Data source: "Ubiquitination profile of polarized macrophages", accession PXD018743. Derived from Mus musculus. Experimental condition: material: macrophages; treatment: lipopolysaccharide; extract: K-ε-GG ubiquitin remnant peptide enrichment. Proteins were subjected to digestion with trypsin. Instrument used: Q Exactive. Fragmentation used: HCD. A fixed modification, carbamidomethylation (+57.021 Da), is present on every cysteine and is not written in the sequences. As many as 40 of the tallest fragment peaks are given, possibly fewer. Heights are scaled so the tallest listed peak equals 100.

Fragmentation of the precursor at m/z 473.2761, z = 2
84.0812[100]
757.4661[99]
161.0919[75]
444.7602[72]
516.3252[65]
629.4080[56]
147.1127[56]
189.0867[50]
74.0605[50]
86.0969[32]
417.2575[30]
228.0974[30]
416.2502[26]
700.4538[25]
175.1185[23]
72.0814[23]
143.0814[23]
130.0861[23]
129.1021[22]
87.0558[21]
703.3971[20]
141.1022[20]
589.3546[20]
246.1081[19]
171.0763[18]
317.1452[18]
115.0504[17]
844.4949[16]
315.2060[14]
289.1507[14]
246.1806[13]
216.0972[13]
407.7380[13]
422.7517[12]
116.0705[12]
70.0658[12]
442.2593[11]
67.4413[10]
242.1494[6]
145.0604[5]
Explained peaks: 175.1185: y1 +R, 417.2575: y2 +K(+114.04), 516.3252: y3 +V, 629.4080: y4 +L, 315.2060: y4²⁺, 757.4661: y6 +GA, 844.4949: y7 +S, 422.7517: y7²⁺, 189.0867: b2 +TS, 246.1081: b3 +G, 317.1452: b4 +A, 171.0763: b2-H2O, 228.0974: b3-H2O, 74.0605: a1, 161.0919: a2, 289.1507: a4, 145.0604: internal SG, 216.0972: internal SGA, 242.1494: internal GAL, 72.0814: immonium V, 86.0969: immonium L/I
Rank 1: TSGALVK(+114.04)R
ID confidence: 99%
Modifications: a diglycine remnant of ubiquitin on K7; Elemental formula: C39H72N14O13; Theoretical neutral mass: 944.5403 Da; Mass error: -2.8 ppm; Intensity explained: 57%; Backbone bonds with an ion: 7 of 7; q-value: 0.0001; Organism: Mus musculus; Precursor neutral mass: 944.538 Da; Residues whose order the peaks leave open: none